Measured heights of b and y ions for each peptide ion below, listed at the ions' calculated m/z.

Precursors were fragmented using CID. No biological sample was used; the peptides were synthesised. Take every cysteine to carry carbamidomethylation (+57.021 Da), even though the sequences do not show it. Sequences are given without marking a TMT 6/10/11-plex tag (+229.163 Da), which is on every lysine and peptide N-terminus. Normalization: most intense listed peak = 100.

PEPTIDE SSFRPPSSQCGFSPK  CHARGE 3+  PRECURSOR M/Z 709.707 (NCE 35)
237.168 1 y2^2+
317.202 7 b1
354.218 8 y4^2+
376.276 36 y1
404.234 7 b2
451.258 3 b6^2+
462.744 1 y6^2+
473.328 100 y2
494.774 4 b7^2+
538.290 7 b8^2+
551.303 9 b3
560.361 36 y3
570.289 4 y8^2+
602.320 16 b9^2+
613.805 3 y9^2+
662.332 11 y10^2+
682.335 29 b10^2+
710.846 4 b11^2+
764.450 35 y5
784.380 39 b12^2+
788.909 4 y12^2+
804.457 3 b5
827.896 32 b13^2+
862.443 15 y13^2+
876.422 9 b14^2+
905.959 22 y14^2+
924.481 17 y6
988.541 17 b7
1052.540 3 y7
1075.573 3 b8
1139.572 4 y8
1203.632 2 b9
1226.604 3 y9
1323.656 1 y10
1420.684 12 b11
1567.752 4 b12
1654.785 9 b13

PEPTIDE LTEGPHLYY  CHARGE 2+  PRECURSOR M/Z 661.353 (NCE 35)
345.145 2 y2
432.742 100 b6^2+
489.285 94 b7^2+
570.816 77 b8^2+
573.345 9 b3
595.287 1 y4
630.366 27 b4
727.419 4 b5
749.362 4 y6
864.478 11 b6
977.562 4 b7

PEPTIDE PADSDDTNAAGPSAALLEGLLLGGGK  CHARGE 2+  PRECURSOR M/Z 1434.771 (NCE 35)
433.297 3 y2
490.319 13 y3
513.287 58 b3
547.340 42 y4
600.319 5 b4
660.424 33 y5
715.346 61 b5
764.469 2 y14^2+
773.508 38 y6
812.995 2 y15^2+
830.373 92 b6
877.025 1 y17^2+
886.592 9 y7
912.543 3 y18^2+
931.421 11 b7
943.614 81 y8
969.565 3 y19^2+
1020.089 3 y20^2+
1045.464 45 b8
1072.656 59 y9
1077.602 5 y21^2+
1116.501 67 b9
1135.115 2 y22^2+
1178.631 4 y23^2+
1185.740 57 y10
1187.538 100 b10
1236.145 4 y24^2+
1244.559 46 b11
1271.664 3 y25^2+
1298.824 46 y11
1341.612 8 b12
1369.862 49 y12
1440.899 4 y13
1499.681 22 b14
1527.931 7 y14
1570.718 28 b15
1624.984 47 y15
1682.005 89 y16
1683.802 43 b16
1753.042 41 y17
1796.886 26 b17
1824.079 16 y18
1925.929 40 b18
1938.122 14 y19
1982.950 4 b19

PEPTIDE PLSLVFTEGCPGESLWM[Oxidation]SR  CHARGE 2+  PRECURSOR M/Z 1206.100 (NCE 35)
440.307 2 b2
527.339 4 b3
640.423 7 b4
739.492 11 b5
795.382 2 y6
886.560 7 b6
987.608 4 b7
1078.499 8 y9
1116.650 8 b8
1173.672 100 b9
1238.529 1 y10
1295.551 7 y11
1333.702 9 b10
1424.593 3 y12
1525.641 4 y13
1616.819 3 b13
1672.709 7 y14
1771.778 3 y15
1816.935 1 b15
1884.862 2 y16

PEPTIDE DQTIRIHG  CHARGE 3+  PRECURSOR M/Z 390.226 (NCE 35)
213.098 9 y2
298.187 4 y5^2+
326.182 7 y3
345.197 58 b1
348.711 5 y6^2+
412.741 29 y7^2+
422.248 49 b5^2+
473.256 11 b2
478.790 100 b6^2+
482.283 16 y4
547.319 15 b7^2+
574.303 13 b3
595.367 11 y5
696.415 4 y6

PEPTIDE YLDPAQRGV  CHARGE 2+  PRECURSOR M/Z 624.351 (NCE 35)
230.137 34 y4^2+
314.182 10 y6^2+
331.209 5 y3
393.234 82 b1
459.267 6 y4
506.318 100 b2
530.305 4 y5
537.301 21 b7^2+
565.811 7 b8^2+
621.345 30 b3
627.357 22 y6
742.384 6 y7
789.434 9 b5
855.468 10 y8
917.493 6 b6
1073.594 1 b7

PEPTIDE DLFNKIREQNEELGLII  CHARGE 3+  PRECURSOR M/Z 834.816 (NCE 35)
345.197 4 b1
737.943 4 b8^2+
858.994 2 b10^2+
900.504 4 y8
923.515 8 b11^2+
988.036 19 b12^2+
1044.578 17 b13^2+
1073.089 77 b14^2+
1079.625 11 y16^2+
1129.631 100 b15^2+
1186.173 8 b16^2+

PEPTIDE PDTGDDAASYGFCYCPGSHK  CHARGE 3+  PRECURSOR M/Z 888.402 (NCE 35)
329.198 3 y4^2+
376.276 29 y1
377.724 20 y5^2+
442.250 16 b2
457.739 3 y6^2+
513.335 13 y2
539.271 6 y7^2+
543.298 4 b3
600.319 8 b4
619.286 13 y8^2+
657.388 13 y4
715.346 18 b5
721.331 19 y10^2+
754.441 100 y5
802.863 10 y11^2+
830.373 31 b6
846.379 24 y12^2+
901.410 10 b7
914.472 23 y6
917.416 14 y14^2+
972.447 28 b8
974.930 11 y15^2+
1032.443 2 y16^2+
1059.479 19 b9
1060.954 14 y17^2+
1077.535 18 y7
1144.465 18 b19^2+
1222.542 16 b10
1237.566 10 y8
1279.564 9 b11
1384.634 3 y9
1426.632 10 b12
1441.655 4 y10
1586.663 4 b13
1749.726 3 b14
1909.757 3 b15

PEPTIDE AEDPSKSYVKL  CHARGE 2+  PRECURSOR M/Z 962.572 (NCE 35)
301.207 1 b1
430.250 6 b2
489.360 5 y2
543.813 2 b6^2+
545.277 45 b3
588.428 3 y3
690.437 100 y8^2+
718.395 2 b9^2+
747.950 6 y9^2+
751.492 2 y4
812.472 2 y10^2+
838.524 5 y5
897.024 23 b10^2+
1086.620 2 b6
1173.652 1 b7
1195.781 1 y6
1336.715 2 b8
1379.866 50 y8
1435.783 4 b9
1494.893 3 y9
1623.936 1 y10

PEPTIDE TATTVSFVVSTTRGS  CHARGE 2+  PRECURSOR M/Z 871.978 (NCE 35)
319.172 2 y3
331.218 22 b1
402.255 30 b2
420.220 8 y4
477.256 1 y9^2+
503.303 33 b3
521.268 9 y5
570.306 2 y11^2+
604.350 41 b4
608.300 33 y6
703.419 52 b5
706.873 2 y14^2+
707.368 38 y7
790.451 100 b6
806.437 34 y8
819.457 84 b14^2+
937.519 28 b7
953.505 32 y9
1036.588 64 b8
1040.537 92 y10
1135.656 52 b9
1139.605 40 y11
1222.688 18 b10
1240.653 38 y12
1323.736 4 b11
1341.701 39 y13
1412.738 38 y14
1424.783 2 b12

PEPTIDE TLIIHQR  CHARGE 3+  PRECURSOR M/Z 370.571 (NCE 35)
175.119 7 y1
220.622 48 y3^2+
277.164 29 y4^2+
303.178 35 y2
331.218 3 b1
333.706 4 y5^2+
390.248 2 y6^2+
404.268 14 b5^2+
440.236 100 y3
444.302 47 b2
468.297 6 b6^2+
553.320 29 y4
557.386 90 b3
666.405 1 y5
670.470 25 b4